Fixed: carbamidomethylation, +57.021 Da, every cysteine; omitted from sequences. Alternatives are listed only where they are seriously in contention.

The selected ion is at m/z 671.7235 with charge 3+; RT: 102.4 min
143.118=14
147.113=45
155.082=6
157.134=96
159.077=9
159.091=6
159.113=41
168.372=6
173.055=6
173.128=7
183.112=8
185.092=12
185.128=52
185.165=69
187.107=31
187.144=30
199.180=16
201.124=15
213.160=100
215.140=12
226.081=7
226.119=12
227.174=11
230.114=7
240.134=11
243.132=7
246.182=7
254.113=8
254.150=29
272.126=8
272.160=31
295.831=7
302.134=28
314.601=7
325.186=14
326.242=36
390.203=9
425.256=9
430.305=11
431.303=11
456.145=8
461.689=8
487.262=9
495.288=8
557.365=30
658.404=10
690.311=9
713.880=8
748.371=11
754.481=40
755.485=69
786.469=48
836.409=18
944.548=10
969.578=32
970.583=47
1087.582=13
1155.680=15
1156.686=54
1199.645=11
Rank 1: LVIISTGLGGGTGTGATPTIVK (probable, 90%)
Mods: none | Chemical formula: C89H157N23O29 | Monoisotopic mass: 2012.1518 Da | Precursor error: -1.5 ppm | Intensity explained: 33% | Backbone bonds with an ion: 8 of 21 | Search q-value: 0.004 | Source protein: Cell division protein FtsZ (ftsZ, P56097) | Organism: Helicobacter pylori | Precursor neutral mass: 2012.149 Da | Residues the ladder does not order: L1-V2, I4-T12, G13-T14, G15-A16, P18-I20
Peak identities: 147.113 (y1); 185.165 (a2); 213.160 (b2); 230.114 (int TGA); 246.182 (y2); 254.150 (int TGL-H2O); 272.160 (int TGL); 326.242 (b3); 557.365 (y5); 658.404 (y6); 786.469 (y8); 944.548 (y10); 1199.645 (y14-NH3)

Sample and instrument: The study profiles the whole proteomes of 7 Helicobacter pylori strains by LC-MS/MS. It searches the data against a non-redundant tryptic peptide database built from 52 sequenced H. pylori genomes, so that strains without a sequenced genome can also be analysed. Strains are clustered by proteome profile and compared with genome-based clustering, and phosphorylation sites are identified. Conditions of this sample: organism: Helicobacter pylori. Protease: trypsin.